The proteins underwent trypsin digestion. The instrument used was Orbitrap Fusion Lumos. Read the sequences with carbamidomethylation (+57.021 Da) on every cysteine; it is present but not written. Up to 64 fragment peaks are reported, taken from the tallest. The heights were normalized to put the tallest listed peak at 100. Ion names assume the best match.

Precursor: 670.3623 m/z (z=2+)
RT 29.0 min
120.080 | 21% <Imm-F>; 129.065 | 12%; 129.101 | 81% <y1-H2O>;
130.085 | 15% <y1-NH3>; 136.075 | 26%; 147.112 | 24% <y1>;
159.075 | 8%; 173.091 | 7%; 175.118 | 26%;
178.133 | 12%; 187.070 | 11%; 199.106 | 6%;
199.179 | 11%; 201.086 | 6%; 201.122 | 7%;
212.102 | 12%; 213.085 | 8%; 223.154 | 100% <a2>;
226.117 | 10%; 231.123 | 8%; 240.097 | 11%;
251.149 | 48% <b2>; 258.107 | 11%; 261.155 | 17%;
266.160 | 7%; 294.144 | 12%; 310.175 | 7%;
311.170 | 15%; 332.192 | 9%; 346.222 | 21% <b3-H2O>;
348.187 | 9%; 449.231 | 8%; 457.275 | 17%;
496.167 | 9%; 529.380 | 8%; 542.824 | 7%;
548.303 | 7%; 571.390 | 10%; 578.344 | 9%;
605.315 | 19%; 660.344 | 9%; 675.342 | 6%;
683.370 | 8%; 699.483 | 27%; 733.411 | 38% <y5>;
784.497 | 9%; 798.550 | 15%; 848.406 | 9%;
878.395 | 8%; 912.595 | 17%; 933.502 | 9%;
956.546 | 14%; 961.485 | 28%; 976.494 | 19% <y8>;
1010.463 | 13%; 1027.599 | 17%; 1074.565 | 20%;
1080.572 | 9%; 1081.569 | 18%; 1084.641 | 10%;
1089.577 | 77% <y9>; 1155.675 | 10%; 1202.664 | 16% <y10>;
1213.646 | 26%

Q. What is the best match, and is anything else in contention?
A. HILAGDFRPWK
Assignment confidence: almost certain, 99%